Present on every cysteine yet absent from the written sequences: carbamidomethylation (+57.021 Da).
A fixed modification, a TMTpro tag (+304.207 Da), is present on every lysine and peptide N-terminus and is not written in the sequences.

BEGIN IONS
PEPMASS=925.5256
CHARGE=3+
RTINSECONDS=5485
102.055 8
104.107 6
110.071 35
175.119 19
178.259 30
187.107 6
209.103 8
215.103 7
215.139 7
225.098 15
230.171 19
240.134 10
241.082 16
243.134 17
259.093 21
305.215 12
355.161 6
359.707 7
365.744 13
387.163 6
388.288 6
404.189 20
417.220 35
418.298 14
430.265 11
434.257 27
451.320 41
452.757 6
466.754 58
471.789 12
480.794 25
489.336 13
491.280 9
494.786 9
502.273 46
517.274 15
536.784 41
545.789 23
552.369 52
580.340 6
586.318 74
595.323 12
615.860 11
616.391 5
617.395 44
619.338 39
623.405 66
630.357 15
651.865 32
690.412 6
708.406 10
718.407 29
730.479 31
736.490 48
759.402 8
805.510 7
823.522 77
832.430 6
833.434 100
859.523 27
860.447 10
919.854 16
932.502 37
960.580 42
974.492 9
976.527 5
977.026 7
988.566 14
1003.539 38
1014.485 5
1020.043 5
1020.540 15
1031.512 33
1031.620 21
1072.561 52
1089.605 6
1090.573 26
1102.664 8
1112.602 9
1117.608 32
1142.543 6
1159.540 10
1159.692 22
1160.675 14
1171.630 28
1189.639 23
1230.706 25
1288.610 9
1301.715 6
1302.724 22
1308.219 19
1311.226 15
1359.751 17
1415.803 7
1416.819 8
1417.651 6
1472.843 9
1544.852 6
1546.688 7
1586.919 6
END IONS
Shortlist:
* EGQVDVASVLLEAGAAHSLATK [99%]
Elemental formula: C109[13C]14H206N28[15N]4O39; Share of listed intensity explained: 52%; Bond coverage: 21 of 21; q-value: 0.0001; Species: Mus musculus; Precursor neutral mass: 2773.555 Da; Residues the ladder does not order: none
What each peak is:
imm E	102.055
imm H	110.071
internal SV	187.107
internal AH	209.103
internal VD	215.103
internal LE-CO	215.139
internal HS	225.098
internal LE	243.134
cleaved tag	305.215
b(1)	434.257
y(1)	451.320
y(6)-H2O++	471.789
y(6)++	480.794
b(2)	491.280
y(2)	552.369
y(9)++	580.340
y(10)++	615.860
b(3)	619.338
y(3)	623.405
a(4)	690.412
b(4)	718.407
y(4)	736.490
y(5)-H2O	805.510
y(5)	823.522
b(5)	833.434
precursor-NH3+++	919.854
b(6)	932.502
y(6)	960.580
b(17)++	976.527
b(17)++ 13C	977.026
b(7)	1003.539
b(18)++	1020.043
y(7)	1031.620
b(8)-H2O	1072.561
b(8)	1090.573
y(8)	1102.664
b(9)-H2O	1171.630
b(9)	1189.639
y(10)	1230.706
b(10)	1302.724
y(11)	1359.751
b(11)	1415.803
y(12)	1472.843
b(12)	1544.852

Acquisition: The sample under study is from Mus musculus. Experimental condition: material: heart. Enzymatic digestion was performed using trypsin. Instrument = Orbitrap Fusion Lumos; fragmentation = HCD.